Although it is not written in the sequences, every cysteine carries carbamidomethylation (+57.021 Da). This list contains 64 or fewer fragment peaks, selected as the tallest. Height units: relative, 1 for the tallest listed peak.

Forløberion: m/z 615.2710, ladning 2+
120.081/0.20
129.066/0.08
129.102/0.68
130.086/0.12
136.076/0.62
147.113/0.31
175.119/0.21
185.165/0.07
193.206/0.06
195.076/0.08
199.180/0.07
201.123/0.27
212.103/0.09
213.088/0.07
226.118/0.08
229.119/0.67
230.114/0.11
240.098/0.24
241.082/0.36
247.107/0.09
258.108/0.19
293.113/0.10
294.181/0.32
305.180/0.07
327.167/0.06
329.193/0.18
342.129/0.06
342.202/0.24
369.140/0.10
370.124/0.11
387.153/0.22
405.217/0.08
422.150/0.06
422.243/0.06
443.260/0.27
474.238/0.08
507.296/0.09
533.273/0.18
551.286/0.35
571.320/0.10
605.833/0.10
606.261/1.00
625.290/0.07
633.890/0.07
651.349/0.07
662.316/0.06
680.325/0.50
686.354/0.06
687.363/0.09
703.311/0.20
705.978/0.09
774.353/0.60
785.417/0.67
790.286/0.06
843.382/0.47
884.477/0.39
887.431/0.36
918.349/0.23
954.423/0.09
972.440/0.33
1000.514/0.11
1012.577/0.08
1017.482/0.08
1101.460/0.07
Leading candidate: QQ[+0.9840]EYEEQFK
Conf.: 0.80
Next best: Q[+0.9840]QEYEEQFK - 0.15
Same sequence; the site is what is uncertain.
Source protein: PSME3-interacting protein (PSME3IP1, Q9GZU8)
Residues: 66-74
Taxon: Homo sapiens
Peak assignments for the first candidate: 120.081 imm(F) | 129.102 y1-18 | 130.086 y1-17 | 136.076 imm(Y) | 147.113 y1 | 230.114 a2 | 240.098 b2-18 | 241.082 b2-17 | 258.108 b2 | 293.113 int. EY | 294.181 y2 | 369.140 b3-18 | 370.124 b3-17 | 387.153 b3 | 405.217 y3-17 | 422.243 y3 | 533.273 y4-18 | 551.286 y4 | 606.261 p-18(2+) | 662.316 y5-18 | 680.325 y5 | 790.286 b6-18 | 843.382 y6 | 918.349 b7-18 | 954.423 y7-18 | 972.440 y7 | 1101.460 y8

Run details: Source species: Homo sapiens. Cleaved with trypsin. Fragmentation | HCD.